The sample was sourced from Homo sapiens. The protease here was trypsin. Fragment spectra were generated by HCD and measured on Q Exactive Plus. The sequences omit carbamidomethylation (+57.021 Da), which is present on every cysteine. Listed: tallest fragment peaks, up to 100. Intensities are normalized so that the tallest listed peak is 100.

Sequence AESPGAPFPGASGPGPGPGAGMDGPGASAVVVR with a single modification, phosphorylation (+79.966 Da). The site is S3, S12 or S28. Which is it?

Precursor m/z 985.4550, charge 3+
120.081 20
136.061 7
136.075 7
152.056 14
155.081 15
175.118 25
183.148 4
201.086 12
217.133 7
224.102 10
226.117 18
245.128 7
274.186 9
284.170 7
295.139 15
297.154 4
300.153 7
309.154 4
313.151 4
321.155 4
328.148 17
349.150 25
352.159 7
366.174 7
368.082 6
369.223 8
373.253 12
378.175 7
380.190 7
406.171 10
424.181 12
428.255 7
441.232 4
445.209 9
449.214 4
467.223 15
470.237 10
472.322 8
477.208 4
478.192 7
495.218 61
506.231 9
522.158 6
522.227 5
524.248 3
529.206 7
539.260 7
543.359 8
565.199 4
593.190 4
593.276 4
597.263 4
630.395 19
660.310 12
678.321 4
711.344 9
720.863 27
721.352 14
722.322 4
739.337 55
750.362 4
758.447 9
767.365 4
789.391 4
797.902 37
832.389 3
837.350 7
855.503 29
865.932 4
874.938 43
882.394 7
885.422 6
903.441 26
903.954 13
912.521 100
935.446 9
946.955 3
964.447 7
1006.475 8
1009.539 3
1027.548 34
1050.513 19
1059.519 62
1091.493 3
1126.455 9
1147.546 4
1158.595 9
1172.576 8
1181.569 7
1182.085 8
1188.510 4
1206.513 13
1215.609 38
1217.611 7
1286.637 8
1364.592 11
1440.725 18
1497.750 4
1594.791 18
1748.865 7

The site that agrees with b3+ at 368.082, y25++ at 1059.519 and y27++ at 1181.569 is S3 and not S12. Modification at S3 explains y20++ at 874.938, y10+ at 912.521 and y25++ at 1059.519; modification at S28 does not. The location is S3: AES[+79.9663]PGAPFPGASGPGPGPGAGMDGPGASAVVVR.

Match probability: 0.99
Identified fragments: {"immonium F": 120.081, "internal PG": 155.081, "y1+": 175.118, "b2+": 201.086, "internal PF-CO": 217.133, "internal PGA": 226.117, "internal PF": 245.128, "y2+": 274.186, "internal GPGP": 309.154, "internal PGAS": 313.151, "b3+": 368.082, "y3+": 373.253, "internal PGPGA": 380.190, "b5-H3PO4+": 424.181, "y9++": 428.255, "internal PGASGP": 467.223, "internal PGAPF": 470.237, "y4+": 472.322, "b6-H3PO4+": 495.218, "b5+": 522.158, "internal PGAGMD": 529.206, "y5+": 543.359, "a6+": 565.199, "b6+": 593.190, "y6+": 630.395, "y16++": 720.863, "b8-H3PO4+": 739.337, "y8+": 758.447, "y18-NH3++": 789.391, "y18++": 797.902, "y9+": 855.503, "y20-H2O++": 865.932, "y20++": 874.938, "y21++": 903.441, "y10+": 912.521, "y22++": 946.955, "b11-H3PO4+": 964.447, "y11-H2O+": 1009.539, "y11+": 1027.548, "y25-H2O++": 1050.513, "y25++": 1059.519, "y12+": 1158.595, "y27-H2O++": 1172.576, "y27++": 1181.569, "y13+": 1215.609, "y14+": 1286.637, "y16+": 1440.725, "y17+": 1497.750, "y18+": 1594.791, "y20+": 1748.865}